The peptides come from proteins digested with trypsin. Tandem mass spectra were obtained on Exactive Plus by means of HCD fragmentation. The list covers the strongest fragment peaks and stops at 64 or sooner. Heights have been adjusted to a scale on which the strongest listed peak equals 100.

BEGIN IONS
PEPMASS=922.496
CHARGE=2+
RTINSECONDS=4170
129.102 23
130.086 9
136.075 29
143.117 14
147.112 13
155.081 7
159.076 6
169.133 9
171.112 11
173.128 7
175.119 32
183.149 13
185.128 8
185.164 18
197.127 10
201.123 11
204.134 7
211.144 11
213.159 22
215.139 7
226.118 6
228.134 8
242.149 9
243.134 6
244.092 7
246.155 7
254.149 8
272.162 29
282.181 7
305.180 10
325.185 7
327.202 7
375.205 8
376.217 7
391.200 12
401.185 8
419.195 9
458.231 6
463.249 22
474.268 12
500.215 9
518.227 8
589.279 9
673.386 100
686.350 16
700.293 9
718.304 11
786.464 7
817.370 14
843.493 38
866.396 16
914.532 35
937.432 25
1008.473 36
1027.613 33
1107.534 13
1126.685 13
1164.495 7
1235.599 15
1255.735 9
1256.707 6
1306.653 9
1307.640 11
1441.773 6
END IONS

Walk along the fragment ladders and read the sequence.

The neutral mass calculated from the precursor m/z 922.496 and charge 2+ is 1842.977 Da.

y ions read from the C-terminal end; the starting point is water plus a proton (19.018):
y1 147.112: +128.094 = K
y2 204.134: +57.022 = G
y3 305.180: +101.046 = T
y4 376.217: +71.037 = A
y5 463.249: +87.032 = S
y7 673.386: +210.137 = a gap that could be L/I + P
y8 786.464: +113.078 = L/I
y9 843.493: +57.029 = G
y10 914.532: +71.039 = A
y11 1027.613: +113.081 = L/I
y12 1126.685: +99.072 = V
y13 1255.735: +129.050 = E
End of the y ladder to MH+: 588.25 = a gap of unknown composition

The b series is read from the N-terminus and starts from a proton (1.007):
b2 159.076: +158.069 = a gap that could be A + S, or G + T
b3 272.162: +113.086 = L/I
b5 518.227: +246.065 = a gap that could be D + M
b7 718.304: +200.077 = a gap that could be A + E
b8 817.370: +99.066 = V

b 518.227 plus y 1255.735 differs from the neutral mass plus two protons by 71.03 = A

That gives [gap 158.069]L[gap 246.065]AEVLAGL[gap 210.137]SATGK; these steps do not settle the rest. L = Leu or Ile.

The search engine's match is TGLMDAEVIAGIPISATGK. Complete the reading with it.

158.069: TG, 158.069 by calculation
246.065: MD, 246.067 by calculation
210.137: PI, 210.137 by calculation
The peptide's calculated mass is 1842.976 Da.

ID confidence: secure, 99%
Interpreted peaks: y(1) = 147.11; y(2) = 204.13; y(3) = 305.18; y(4) = 376.22; y(5) = 463.25; y(7) = 673.39; y(8) = 786.46; y(9) = 843.49; y(10) = 914.53; y(11) = 1027.61; y(12) = 1126.69; y(13) = 1255.74; y(15) = 1441.77; b(2) = 159.08; b(3) = 272.16; b(5) = 518.23; b(7) = 718.30; b(8) = 817.37; y(1)-H2O = 129.10; y(1)-NH3 = 130.09; b(3)-H2O = 254.15; b(5)-H2O = 500.22; b(7)-H2O = 700.29; int. GL-CO = 143.12; int. GL = 171.11; int. IS-CO = 173.13; int. IP-CO = 183.15; int. IA = 185.13; int. VI-CO = 185.16; int. IS = 201.12; int. IP = 211.14; int. VI = 213.16; int. IAG = 242.15